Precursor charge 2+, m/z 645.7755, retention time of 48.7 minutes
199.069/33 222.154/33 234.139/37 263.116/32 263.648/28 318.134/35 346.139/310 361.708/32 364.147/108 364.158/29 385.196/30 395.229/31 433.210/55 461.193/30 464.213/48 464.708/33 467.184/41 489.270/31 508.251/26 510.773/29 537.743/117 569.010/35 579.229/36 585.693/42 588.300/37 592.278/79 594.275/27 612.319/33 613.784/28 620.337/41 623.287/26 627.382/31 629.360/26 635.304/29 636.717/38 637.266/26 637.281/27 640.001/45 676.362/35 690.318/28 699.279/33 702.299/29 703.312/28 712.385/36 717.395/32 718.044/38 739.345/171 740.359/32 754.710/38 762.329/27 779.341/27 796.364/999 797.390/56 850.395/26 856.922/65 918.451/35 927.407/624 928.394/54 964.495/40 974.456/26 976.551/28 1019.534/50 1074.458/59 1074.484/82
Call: DTFMGFQDVCK (99%)
Modified residues: none | Precursor error: -4.3 ppm | Explained intensity: 60% | Cleavages seen: 6 of 10 | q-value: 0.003 | Protein: Crotonobetainyl-CoA reductase (NEF87_003131, A0ABY6HW85) | Protein positions: 46-56 | Neutral mass: 1289.536 Da | Stretches of unproven order: D1-T2, D8-K11
What each peak is:
  199.069 b2-H2O
  346.139 b3-H2O
  364.147 b3
  464.213 y4
  537.743 y9 2+
  592.278 y5
  637.266 parent-NH3 2+
  699.279 b6
  739.345 y6
  779.341 y7-NH3
  796.364 y7
  927.407 y8
  1074.484 y9

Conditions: The sample was obtained from Candidatus Lokiarchaeum ossiferum. Sample conditions: material: formaldehyde-crosslinked cell lysate; treatment: IgG beads (control); extract: immunoprecipitation, on-bead digest. Protein cleavage by trypsin. Instrument used: timsTOF HT.